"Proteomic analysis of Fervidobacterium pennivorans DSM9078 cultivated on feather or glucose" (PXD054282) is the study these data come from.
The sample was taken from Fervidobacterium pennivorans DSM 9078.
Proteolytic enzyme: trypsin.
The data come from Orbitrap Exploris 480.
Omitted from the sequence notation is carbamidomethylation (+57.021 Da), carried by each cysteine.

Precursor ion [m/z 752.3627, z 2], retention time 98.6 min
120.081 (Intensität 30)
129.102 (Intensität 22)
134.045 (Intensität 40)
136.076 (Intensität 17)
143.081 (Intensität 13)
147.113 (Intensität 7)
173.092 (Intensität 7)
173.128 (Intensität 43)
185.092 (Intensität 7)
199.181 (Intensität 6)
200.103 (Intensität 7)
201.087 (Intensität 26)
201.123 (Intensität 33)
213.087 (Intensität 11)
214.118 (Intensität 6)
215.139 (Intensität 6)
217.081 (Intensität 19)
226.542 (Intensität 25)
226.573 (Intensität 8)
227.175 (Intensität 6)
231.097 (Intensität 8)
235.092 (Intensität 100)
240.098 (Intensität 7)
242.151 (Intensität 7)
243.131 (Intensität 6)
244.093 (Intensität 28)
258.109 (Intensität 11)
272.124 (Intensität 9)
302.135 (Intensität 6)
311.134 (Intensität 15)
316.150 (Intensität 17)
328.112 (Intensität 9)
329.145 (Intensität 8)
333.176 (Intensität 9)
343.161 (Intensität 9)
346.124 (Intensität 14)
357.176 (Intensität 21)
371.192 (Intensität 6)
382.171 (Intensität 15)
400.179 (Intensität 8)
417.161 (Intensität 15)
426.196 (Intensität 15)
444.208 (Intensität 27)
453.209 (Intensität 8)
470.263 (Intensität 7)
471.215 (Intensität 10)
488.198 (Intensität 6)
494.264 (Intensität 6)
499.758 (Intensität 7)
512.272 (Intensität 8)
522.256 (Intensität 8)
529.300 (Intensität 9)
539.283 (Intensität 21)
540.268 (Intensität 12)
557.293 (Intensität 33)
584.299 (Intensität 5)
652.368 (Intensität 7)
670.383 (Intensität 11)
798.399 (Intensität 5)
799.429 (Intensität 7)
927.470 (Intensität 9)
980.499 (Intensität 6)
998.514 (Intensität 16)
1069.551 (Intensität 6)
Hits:
  SLDQLIEQAAAETD, probability 99%
Modifications: none | Chemical formula: C62H102N16O27 | Mass error: +0.5 ppm | Intensity explained: 75% | Protein: ABC-type dipeptide transport system, periplasmic component (Ferpe_0761, H9UBI5) | Protein positions: 544-557 | Protein's organism: Fervidobacterium pennivorans | Measured neutral mass: 1502.711 Da
Labelled peaks: y1 (134.05) | y2 (235.09) | b2 (201.12) | b3 (316.15) | b4 (444.21) | b5 (557.29) | b6 (670.38) | b8 (927.47) | b9 (998.51) | b10 (1069.55) | y2-H2O (217.08) | y3-H2O (346.12) | y4-H2O (417.16) | y5-H2O (488.20) | b4-H2O (426.20) | b5-H2O (539.28) | b5-NH3 (540.27) | b6-H2O (652.37) | b9-H2O (980.50) | a2 (173.13) | a5 (529.30) | int. AA (143.08) | int. AE-CO (173.09) | int. LI-CO (199.18) | int. QA (200.10) | int. AE (201.09) | int. ET-H2O (213.09) | int. AAA (214.12) | int. LI (227.18) | int. ET (231.10) | int. EQ-H2O (240.10) | int. QL (242.15) | int. DQ (244.09) | int. EQ (258.11) | int. AAE (272.12) | int. AET (302.14) | int. EQA-H2O (311.13) | int. EQA (329.15) | int. AAAE (343.16) | int. LDQ (357.18) | int. IEQ (371.19) | int. EQAA (400.18) | int. LDQL (470.26)